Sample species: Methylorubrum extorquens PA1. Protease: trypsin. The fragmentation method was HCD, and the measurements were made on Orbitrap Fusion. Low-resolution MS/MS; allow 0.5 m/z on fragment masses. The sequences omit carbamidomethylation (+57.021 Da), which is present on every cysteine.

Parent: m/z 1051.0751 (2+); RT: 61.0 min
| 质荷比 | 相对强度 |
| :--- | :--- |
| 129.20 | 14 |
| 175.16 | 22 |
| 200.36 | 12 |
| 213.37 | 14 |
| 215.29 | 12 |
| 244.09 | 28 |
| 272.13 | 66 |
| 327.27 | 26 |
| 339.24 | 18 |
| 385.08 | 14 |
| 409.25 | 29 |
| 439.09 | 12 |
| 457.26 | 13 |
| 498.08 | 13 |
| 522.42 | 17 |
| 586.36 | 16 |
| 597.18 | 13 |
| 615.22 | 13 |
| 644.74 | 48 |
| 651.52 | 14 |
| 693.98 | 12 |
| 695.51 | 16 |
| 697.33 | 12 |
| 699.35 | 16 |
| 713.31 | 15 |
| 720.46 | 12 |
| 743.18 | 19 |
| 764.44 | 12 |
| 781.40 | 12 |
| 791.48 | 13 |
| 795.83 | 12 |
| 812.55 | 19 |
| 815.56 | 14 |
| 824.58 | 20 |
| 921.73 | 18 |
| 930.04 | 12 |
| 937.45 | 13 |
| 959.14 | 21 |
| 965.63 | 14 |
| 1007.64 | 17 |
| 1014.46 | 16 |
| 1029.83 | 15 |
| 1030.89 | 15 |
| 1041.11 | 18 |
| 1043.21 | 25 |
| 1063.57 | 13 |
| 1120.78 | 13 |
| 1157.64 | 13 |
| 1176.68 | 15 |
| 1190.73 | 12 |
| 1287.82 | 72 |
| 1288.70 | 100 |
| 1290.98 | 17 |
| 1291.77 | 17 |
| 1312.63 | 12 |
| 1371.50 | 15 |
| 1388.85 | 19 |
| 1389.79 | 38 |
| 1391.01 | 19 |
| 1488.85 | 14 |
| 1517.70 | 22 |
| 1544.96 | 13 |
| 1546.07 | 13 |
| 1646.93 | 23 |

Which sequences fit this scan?
1. LVNETGVTPALNQIELHPR | 0.99

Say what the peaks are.
y1 at 175.16; y2 at 272.13; y3 at 409.25; y4 at 522.42; y5 at 651.52; y6 at 764.44; y10 at 1190.73; y11 at 1287.82; y11++ at 644.74; y12 at 1388.85; y14 at 1544.96; b2 at 213.37; b3 at 327.27; b7 at 713.31; b7-H2O at 695.51; b10-NH3 at 965.63; a6 at 586.36; y14 13C at 1546.07

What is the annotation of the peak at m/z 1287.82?
You are looking at y11 at m/z 1287.82, which corresponds to the last 11 residues (PALNQIELHPR), charge 1+.

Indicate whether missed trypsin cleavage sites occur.
None were missed.

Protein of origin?
Oxidoreductase (BK022_00745, A0A1S1P982), residues 153 to 171 (other genes whose proteins hold it: 2).